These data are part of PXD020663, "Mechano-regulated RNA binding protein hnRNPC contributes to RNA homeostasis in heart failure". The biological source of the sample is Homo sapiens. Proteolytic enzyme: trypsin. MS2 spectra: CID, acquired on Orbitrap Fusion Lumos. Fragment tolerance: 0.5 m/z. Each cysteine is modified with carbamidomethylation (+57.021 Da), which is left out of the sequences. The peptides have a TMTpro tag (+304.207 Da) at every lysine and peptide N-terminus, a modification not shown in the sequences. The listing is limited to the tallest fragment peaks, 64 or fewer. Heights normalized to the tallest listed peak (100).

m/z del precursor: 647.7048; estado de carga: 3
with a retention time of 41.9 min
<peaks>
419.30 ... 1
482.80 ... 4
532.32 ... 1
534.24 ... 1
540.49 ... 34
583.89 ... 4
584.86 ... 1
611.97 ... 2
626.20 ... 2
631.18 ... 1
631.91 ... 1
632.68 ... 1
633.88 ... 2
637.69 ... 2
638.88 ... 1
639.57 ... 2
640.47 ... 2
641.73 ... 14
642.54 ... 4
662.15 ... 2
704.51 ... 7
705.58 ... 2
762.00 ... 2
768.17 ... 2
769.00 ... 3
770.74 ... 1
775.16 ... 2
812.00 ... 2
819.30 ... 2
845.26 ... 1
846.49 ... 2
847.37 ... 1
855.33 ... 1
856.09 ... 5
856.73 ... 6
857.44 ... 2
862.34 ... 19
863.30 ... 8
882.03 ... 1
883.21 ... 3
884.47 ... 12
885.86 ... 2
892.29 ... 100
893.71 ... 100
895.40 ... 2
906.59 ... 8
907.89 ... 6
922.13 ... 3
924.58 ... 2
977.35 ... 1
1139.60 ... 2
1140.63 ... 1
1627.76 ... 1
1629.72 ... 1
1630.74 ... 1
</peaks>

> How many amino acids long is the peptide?
12 residues in total.

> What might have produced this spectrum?
- NIKDSLQQSSGR 0.99

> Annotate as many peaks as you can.
862.34 y8, 482.80 b3^2, 540.49 b4^2, 583.89 b5^2, 704.51 b7^2, 812.00 b9^2, 884.47 b11^2, 641.73 parent-H2O^3, 863.30 y8 M+1

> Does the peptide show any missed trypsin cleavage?
Missed after K3; count 1.

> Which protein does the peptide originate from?
Dystrophin (DMD, P11532), residues 2040 to 2051.

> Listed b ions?
b3, b4, b5, b7, b9 and b11.